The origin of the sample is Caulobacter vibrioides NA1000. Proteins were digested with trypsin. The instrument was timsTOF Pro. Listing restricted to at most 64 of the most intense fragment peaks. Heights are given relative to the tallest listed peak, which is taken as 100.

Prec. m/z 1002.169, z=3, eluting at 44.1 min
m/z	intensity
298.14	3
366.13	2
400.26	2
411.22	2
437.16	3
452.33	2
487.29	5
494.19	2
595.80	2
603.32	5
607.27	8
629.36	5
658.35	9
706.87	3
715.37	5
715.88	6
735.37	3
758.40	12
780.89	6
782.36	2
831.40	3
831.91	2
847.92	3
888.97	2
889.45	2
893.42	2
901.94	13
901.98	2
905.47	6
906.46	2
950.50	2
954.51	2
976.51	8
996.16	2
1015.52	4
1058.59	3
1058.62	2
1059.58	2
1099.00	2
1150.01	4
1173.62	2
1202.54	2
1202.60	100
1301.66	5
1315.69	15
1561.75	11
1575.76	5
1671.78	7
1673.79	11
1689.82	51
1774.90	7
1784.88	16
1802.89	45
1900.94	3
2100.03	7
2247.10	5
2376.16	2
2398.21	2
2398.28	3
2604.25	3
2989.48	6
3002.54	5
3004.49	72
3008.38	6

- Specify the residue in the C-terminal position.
  K, lysine.

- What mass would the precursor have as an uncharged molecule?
  A neutral mass of 3003.485 Da follows from (m/z − 1.00728) × 3.

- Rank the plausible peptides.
  SYDAGIKPLLDQQMELPEAFEAASGPVK
ID confidence: very high, 99%

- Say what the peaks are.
  298.14 int PEA, 366.13 b3, 400.26 y4, 437.16 b4, 452.33 int IKPL, 487.29 y5, 494.19 b5, 607.27 b6, 629.36 y7, 658.35 y13 2+, 706.87 b13-NH3 2+, 715.37 b13 2+, 735.37 b7, 758.40 y8, 780.89 b14 2+, 893.42 b16-NH3 2+, 901.94 b16 2+, 905.47 y9, 950.50 b17 2+, 976.51 y10, 996.16 parent-H2O 3+, 1058.59 b10, 1173.62 b11, 1202.60 y12, 1301.66 b12, 1315.69 y13, 1575.76 y15, 1671.78 b15-H2O, 1689.82 b15, 1774.90 a16, 1784.88 b16-H2O, 1802.89 b16, 2100.03 b19, 2247.10 b20, 2376.16 b21, 2398.21 y22, 3004.49 parent

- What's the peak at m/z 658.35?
  m/z 658.35 corresponds to y13 2+, i.e. the last 13 residues (LPEAFEAASGPVK), charge 2+.

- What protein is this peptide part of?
  Flagellar biosynthetic protein FliP (fliP, Q45980), residues 125 to 152.

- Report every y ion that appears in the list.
  y4, y5, y7, y8, y9, y10, y12, y13, y15 and y22.